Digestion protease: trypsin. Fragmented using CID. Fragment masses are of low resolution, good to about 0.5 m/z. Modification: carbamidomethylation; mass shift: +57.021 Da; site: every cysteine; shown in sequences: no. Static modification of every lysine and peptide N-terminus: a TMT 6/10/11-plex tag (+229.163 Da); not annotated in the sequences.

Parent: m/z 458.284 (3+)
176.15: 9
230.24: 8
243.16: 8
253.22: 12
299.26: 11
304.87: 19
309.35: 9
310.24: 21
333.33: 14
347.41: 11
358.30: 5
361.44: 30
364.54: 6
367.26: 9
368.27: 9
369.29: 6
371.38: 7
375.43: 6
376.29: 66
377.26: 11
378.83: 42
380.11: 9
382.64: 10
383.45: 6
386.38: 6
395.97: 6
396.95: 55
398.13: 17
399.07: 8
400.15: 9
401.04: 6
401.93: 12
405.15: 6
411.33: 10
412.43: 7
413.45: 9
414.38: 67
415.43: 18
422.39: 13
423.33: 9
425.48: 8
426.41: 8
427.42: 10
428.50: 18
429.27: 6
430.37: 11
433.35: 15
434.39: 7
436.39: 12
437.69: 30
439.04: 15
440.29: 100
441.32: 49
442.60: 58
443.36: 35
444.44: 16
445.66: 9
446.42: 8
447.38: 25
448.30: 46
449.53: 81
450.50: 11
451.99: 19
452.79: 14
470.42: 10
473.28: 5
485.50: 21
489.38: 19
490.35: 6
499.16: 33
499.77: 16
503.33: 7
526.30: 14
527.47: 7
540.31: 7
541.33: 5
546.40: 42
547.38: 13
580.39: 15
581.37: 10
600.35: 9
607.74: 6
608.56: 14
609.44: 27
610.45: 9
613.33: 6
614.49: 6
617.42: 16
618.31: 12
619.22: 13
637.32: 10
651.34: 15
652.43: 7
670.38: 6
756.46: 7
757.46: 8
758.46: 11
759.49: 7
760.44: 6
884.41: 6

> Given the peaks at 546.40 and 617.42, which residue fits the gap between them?
The gap comes to 71.02. The residue that fits is alanine (A), residue mass 71.04.

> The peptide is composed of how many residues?
Length: 8 residues.

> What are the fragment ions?
- y1 +K, 376.29
- y2 +I, 489.38
- y3 +G, 546.40
- y4 +A, 617.42
- y4^2+, 309.35
- b1 +H, 367.26
- b3 +EL, 609.44
- b4 +F, 756.46
- b4^2+, 378.83
- b5^2+ +A, 414.38
- b6 +G, 884.41
- b6^2+, 442.60
- b7^2+ +I, 499.16
- y1-H2O, 358.30
- y1 M+1, 377.26
- y3 M+1, 547.38
- b3 M+1, 610.45

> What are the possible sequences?
HELFAGIK (prob. 0.99)

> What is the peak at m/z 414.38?
m/z 414.38 is labelled b5^2+, which refers to the first 5 residues (HELFA), charge 2+.

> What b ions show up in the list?
b1, b3, b4, b5, b6 and b7.

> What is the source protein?
Phenylalanine--tRNA ligase, mitochondrial (FARS2, O95363), residues 203 to 210.

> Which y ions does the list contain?
y1, y2, y3 and y4.